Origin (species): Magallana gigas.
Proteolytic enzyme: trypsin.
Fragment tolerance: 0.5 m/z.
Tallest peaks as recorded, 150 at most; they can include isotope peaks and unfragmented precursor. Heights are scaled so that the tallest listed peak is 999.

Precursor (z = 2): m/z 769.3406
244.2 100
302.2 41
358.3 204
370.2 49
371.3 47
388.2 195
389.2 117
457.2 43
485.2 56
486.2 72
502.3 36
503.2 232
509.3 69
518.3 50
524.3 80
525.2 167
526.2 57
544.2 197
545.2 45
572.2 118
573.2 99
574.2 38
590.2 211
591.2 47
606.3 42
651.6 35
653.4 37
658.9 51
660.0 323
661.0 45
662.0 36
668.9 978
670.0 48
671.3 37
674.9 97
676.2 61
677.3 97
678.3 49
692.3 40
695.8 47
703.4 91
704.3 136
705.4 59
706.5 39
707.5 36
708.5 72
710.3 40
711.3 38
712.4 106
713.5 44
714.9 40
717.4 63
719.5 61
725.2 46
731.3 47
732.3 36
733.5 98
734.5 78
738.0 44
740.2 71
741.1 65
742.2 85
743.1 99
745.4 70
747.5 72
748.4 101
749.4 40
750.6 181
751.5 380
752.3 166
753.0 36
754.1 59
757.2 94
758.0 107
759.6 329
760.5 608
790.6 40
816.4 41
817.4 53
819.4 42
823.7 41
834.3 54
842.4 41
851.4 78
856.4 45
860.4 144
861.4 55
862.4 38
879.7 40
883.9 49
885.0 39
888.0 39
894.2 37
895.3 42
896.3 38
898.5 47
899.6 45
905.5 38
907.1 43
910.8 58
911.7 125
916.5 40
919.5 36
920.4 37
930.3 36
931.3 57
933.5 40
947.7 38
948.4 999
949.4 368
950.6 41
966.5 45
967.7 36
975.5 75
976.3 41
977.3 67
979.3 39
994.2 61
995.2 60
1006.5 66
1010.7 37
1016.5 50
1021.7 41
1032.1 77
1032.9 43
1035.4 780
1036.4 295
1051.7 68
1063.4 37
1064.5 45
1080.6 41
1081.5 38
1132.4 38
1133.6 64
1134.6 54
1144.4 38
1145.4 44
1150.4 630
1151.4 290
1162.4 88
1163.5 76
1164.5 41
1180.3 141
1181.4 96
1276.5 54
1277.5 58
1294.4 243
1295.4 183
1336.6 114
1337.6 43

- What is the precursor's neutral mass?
  The m/z less the proton mass (1.00728), all multiplied by 2, is 1536.667 Da.

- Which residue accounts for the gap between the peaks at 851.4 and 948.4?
  Delta = 97.0; match: proline (P) (residue mass 97.1).

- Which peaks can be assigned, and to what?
  244.2 y2, 358.3 y3, 370.2 b3-H2O, 388.2 b3, 457.2 y4, 485.2 b4-H2O, 503.2 b4, 544.2 y5, 545.2 y5 13C, 572.2 b5-H2O, 590.2 b5, 591.2 b5 13C, 668.9 y11++, 703.4 y12-H2O++, 704.3 y6, 705.4 y6 13C, 712.4 y12++, 760.5 parent-H2O++, 851.4 y7, 948.4 y8, 949.4 y8 13C, 977.3 b8-NH3, 994.2 b8, 1035.4 y9, 1036.4 y9 13C, 1063.4 b9-H2O, 1132.4 y10-H2O, 1150.4 y10, 1151.4 y10 13C, 1162.4 b10-H2O, 1180.3 b10, 1181.4 b10 13C, 1276.5 b11-H2O, 1277.5 b11-NH3, 1294.4 b11, 1295.4 b11 13C, 1336.6 y11, 1337.6 y11 13C

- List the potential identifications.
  {"NSWDSPFC(cam)SVNPK": "99%"}

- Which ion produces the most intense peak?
  Ion y8 is the peak at m/z 948.4: the last 8 residues (PFCSVNPK), charge 1+.

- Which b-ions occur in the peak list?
  b3, b4, b5, b8, b10 and b11.

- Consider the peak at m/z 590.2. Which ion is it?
  The ion b5 accounts for m/z 590.2: the first 5 residues (NSWDS), charge 1+.